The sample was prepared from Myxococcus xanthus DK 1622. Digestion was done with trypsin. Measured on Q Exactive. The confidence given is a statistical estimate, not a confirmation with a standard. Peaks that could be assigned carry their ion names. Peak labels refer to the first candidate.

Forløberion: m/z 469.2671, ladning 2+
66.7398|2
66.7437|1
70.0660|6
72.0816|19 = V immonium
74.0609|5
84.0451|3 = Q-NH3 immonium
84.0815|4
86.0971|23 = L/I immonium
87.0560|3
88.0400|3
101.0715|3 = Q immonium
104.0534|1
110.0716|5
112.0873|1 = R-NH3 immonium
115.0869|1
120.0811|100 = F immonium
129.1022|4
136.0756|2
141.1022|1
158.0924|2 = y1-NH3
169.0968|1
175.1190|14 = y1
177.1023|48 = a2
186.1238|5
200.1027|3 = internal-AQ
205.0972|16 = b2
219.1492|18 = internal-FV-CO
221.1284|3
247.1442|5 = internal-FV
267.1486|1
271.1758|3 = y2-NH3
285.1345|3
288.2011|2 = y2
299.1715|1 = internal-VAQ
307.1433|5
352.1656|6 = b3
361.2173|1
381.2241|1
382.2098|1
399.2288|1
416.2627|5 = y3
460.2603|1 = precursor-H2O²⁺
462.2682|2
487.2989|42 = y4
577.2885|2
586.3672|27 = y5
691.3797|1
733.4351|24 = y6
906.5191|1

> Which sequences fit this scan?
GFFVAQLR
Confidence: near certain

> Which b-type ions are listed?
b2 and b3.